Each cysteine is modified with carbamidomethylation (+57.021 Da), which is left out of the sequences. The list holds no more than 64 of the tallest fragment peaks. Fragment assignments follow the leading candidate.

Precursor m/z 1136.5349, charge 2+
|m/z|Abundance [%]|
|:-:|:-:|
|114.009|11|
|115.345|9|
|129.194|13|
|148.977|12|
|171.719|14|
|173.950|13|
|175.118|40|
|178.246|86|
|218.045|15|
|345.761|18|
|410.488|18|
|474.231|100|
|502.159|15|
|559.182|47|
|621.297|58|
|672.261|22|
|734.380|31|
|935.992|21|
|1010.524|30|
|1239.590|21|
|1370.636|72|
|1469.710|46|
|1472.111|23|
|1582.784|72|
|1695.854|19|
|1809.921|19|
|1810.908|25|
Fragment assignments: 175.118 = y1, 474.231 = y4, 621.297 = y5, 734.380 = y6, 1010.524 = y8, 1239.590 = y10, 1370.636 = y11, 1469.710 = y12, 1582.784 = y13, 1695.854 = y14, 1809.921 = y16, 502.159 = b5-H2O, 559.182 = b6-H2O, 672.261 = b7-H2O
Rank 1: EDAM(+15.99)GGILVMNDYILFPSDR
Assignment confidence: almost certain, 99%
Mass error: +0.0 ppm | Matched intensity: 68% | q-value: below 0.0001

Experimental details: Derived from Prevotella intermedia ATCC 25611 = DSM 20706. Recorded for this sample: strain: ATCC 25611. The sample was digested using trypsin. Data acquired on Orbitrap Fusion Lumos.